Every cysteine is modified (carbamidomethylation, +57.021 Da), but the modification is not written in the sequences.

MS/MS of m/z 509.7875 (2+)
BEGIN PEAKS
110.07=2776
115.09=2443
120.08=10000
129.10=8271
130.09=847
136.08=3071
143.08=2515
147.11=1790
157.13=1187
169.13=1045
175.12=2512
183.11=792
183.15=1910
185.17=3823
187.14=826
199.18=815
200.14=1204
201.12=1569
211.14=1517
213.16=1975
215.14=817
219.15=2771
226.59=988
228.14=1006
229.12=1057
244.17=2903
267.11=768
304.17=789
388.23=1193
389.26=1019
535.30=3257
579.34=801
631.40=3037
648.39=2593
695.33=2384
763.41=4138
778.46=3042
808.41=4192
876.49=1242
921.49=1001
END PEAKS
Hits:
* AALDIFVNR, probability 0.99
Mods: none; Molecular formula: C46H75N13O13; Calculated mass: 1017.5607 Da; Precursor error: -0.3 ppm; Explained intensity: 33%; Bonds covered: 6 of 8; Order not shown by the fragments: V7-N8
Fragment assignments:
BEGIN PEAKS
110.07=2776 [none]
115.09=2443 [a2]
120.08=10000 [F immonium]
129.10=8271 [none]
130.09=847 [none]
136.08=3071 [none]
143.08=2515 [b2]
147.11=1790 [none]
157.13=1187 [none]
169.13=1045 [none]
175.12=2512 [y1]
183.11=792 [none]
183.15=1910 [none]
185.17=3823 [none]
187.14=826 [none]
199.18=815 [none]
200.14=1204 [none]
201.12=1569 [none]
211.14=1517 [none]
213.16=1975 [none]
215.14=817 [none]
219.15=2771 [none]
226.59=988 [none]
228.14=1006 [none]
229.12=1057 [none]
244.17=2903 [none]
267.11=768 [none]
304.17=789 [none]
388.23=1193 [y3]
389.26=1019 [none]
535.30=3257 [y4]
579.34=801 [none]
631.40=3037 [none]
648.39=2593 [y5]
695.33=2384 [none]
763.41=4138 [y6]
778.46=3042 [none]
808.41=4192 [none]
876.49=1242 [y7]
921.49=1001 [none]
END PEAKS

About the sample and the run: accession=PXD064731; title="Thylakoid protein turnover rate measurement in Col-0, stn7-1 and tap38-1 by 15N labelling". The origin of the sample is Arabidopsis thaliana. Sample conditions: strain: Col-0; genotype: wild type; treatment: 15N metabolic labelling. The protein sample was treated with trypsin for digestion. MS instrument: Orbitrap Exploris 240 | fragmentation: HCD.